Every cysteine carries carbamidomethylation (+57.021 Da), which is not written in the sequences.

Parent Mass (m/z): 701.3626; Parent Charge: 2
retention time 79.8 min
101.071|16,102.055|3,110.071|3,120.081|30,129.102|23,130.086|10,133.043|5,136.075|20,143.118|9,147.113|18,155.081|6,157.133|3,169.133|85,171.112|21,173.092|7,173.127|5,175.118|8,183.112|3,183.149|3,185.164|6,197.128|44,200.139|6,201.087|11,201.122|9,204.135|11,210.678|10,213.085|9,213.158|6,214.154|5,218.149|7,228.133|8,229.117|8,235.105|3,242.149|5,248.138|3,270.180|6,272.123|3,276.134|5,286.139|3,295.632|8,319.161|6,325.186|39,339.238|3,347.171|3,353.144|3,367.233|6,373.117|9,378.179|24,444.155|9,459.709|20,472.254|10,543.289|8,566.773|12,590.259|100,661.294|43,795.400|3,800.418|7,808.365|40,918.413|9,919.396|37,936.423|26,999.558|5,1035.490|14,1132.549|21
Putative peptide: LGVPVQFAPDCAK - confident, 99%
Elemental formula: C63H100N16O18S | Calculated mass: 1400.7122 Da | Matched intensity: 82% | Backbone bonds with an ion: 10 of 12 | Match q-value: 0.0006 | Neutral mass: 1400.711 Da | Order taken from the database: L1-G2, P9-D10
Peaks accounted for: 101.071 Imm-Q, 120.081 Imm-F, 129.102 y1-H2O, 130.086 y1-NH3, 133.043 Imm-C(cam), 143.118 a2, 147.113 y1, 169.133 internal VP-CO, 171.112 b2, 197.128 internal VP, 200.139 y2-H2O, 201.122 y2-NH3, 213.085 internal PD, 218.149 y2, 228.133 internal VQ, 248.138 internal QF-CO, 270.180 b3, 276.134 internal QF, 325.186 internal PVQ, 339.238 a4, 347.171 internal QFA, 367.233 b4, 373.117 internal PDC, 378.179 y3, 444.155 internal APDC, 459.709 y8-H2O++, 472.254 internal PVQF, 543.289 internal PVQFA, 566.773 y10++, 590.259 y5, 661.294 y6, 808.365 y7, 918.413 y8-H2O, 919.396 y8-NH3, 936.423 y8, 1035.490 y9, 1132.549 y10

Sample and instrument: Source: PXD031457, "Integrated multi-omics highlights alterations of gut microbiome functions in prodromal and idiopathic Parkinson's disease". Sample conditions: organism: human gut metagenome; material: feces. The peptides result from digestion with trypsin. Instrument used: Q Exactive HF.